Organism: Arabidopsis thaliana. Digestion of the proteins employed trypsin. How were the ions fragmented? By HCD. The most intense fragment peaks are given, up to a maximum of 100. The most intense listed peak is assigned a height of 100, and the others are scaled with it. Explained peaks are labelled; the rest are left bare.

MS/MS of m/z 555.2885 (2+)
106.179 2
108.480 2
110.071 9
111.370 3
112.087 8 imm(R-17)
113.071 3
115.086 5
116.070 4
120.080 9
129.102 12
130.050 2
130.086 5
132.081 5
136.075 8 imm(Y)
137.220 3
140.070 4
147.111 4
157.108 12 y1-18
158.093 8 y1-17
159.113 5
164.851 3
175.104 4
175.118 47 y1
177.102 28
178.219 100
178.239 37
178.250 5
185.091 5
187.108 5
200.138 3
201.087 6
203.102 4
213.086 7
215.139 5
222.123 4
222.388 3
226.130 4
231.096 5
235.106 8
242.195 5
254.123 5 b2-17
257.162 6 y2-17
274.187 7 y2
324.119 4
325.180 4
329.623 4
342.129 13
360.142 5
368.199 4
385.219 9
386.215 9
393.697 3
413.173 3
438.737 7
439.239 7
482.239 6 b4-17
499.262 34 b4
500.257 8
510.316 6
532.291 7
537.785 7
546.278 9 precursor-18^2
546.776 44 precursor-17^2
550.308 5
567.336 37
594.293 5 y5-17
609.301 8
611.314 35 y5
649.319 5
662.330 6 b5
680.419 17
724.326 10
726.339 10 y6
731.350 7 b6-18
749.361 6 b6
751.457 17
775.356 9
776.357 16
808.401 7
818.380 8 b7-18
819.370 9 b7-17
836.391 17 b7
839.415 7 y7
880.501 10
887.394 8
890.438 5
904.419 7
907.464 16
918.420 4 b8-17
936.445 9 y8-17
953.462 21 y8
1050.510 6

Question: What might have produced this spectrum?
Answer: RNLDYSSVR
Confidence in the match: high
Next best: none in contention

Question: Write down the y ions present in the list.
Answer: y1, y2, y5, y6, y7 and y8.

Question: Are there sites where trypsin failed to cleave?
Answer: Yes; the enzyme missed 1, after R1.

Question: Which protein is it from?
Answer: Small ubiquitin-related modifier 5 (SUMO5, Q8VZI7), residues 61 to 69; the same sequence is also encoded elsewhere (other genes: 1).